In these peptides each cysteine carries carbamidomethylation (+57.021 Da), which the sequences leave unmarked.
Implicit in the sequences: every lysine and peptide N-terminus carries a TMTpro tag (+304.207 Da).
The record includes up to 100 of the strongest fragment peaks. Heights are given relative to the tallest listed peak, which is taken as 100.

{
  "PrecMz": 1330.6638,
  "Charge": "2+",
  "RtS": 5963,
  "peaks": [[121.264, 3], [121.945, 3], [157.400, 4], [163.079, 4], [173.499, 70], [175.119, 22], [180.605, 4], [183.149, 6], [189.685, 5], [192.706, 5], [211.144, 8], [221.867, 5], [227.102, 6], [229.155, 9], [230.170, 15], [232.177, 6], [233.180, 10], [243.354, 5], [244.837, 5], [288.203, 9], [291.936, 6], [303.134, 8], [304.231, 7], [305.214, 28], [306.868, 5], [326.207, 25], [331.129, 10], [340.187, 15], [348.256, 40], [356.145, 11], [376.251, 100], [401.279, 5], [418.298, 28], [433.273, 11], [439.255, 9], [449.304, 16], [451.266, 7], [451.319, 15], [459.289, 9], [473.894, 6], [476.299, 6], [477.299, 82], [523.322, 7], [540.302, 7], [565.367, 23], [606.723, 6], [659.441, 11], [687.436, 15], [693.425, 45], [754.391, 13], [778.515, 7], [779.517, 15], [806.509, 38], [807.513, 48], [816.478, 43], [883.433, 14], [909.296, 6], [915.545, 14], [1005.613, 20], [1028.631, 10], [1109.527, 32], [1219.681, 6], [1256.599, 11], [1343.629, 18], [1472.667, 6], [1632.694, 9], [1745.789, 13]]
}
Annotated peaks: 175.119 = y1, 183.149 = internal PI-CO, 211.144 = internal PI, 227.102 = internal PE, 288.203 = y2, 305.214 = whole tag, 340.187 = internal PIE, 348.256 = a1, 356.145 = internal PEE, 376.251 = b1, 439.255 = internal PIEV, 449.304 = a2, 451.266 = y3, 459.289 = b2-H2O, 477.299 = b2, 659.441 = a4, 687.436 = b4, 754.391 = y6, 816.478 = b5, 883.433 = y7, 915.545 = b6, 1028.631 = b7, 1109.527 = y9, 1256.599 = y10, 1343.629 = y11, 1472.667 = y12, 1632.694 = y13, 1745.789 = y14
First choice: ATPIEVLCESFPEEMATYLR
Match confidence: 99%
Formula: C112[13C]7H187N25[15N]2O37S2 | Theoretical neutral mass: 2659.3198 Da | Precursor mass error: -2.5 ppm | Organism: Rattus norvegicus | Precursor neutral mass: 2659.313 Da | Stretches of unproven order: P3-I4, P12-E13, M15-T17

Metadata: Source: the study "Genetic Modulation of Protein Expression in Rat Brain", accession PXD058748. Taxonomy: Rattus norvegicus. The sample: material: whole brain. The proteins underwent trypsin digestion. The spectra come from Orbitrap Fusion, and fragmentation was by HCD.